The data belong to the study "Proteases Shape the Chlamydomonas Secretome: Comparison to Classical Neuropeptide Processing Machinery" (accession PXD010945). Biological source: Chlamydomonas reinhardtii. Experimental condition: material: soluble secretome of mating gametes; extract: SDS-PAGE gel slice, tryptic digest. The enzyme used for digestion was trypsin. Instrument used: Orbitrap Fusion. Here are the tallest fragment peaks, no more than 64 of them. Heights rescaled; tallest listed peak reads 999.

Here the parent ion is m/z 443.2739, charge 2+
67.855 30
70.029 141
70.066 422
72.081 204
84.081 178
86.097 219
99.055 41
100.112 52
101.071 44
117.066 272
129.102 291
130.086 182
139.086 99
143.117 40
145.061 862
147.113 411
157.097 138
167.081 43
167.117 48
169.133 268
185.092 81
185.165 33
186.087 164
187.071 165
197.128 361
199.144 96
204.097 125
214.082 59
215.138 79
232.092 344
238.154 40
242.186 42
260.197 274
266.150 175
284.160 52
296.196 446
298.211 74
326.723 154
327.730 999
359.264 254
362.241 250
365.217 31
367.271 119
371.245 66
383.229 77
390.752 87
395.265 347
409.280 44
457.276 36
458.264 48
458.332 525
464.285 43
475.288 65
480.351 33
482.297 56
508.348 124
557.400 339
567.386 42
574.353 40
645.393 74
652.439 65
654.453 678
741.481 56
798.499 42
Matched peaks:
y1 +K: 147.113
y2 +L: 260.197
y3 +V: 359.264
y4 +V: 458.332
y5 +V: 557.400
y6 +P: 654.453
y6^2: 327.730
y7 +S: 741.481
y7^2: 371.245
y8 +G: 798.499
b2 +SG: 145.061
b3 +S: 232.092
y1-H2O: 129.102
y1-NH3: 130.086
y2-H2O: 242.186
y7-H2O^2: 362.241
y8-H2O^2: 390.752
b3-H2O: 214.082
a2: 117.066
a3: 204.097
internal SP-CO: 157.097
internal SP-H2O: 167.081
internal PV-CO: 169.133
internal SP: 185.092
internal PV: 197.128
internal VV: 199.144
internal SPV-H2O: 266.150
internal SPV: 284.160
internal PVV: 296.196
internal VVV: 298.211
internal SPVV: 383.229
internal PVVV: 395.265
internal PVVVL: 508.348
imm. P: 70.066
imm. V: 72.081
imm. K-NH3: 84.081
imm. L/I: 86.097
Candidate sequences: {"SGSPVVVLK": "99%"}
Calculated monoisotopic mass: 884.5331 Da
Error: +0.1 ppm
Intensity explained: 84%
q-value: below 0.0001
Neutral mass: 884.533 Da
Order not shown by the fragments: none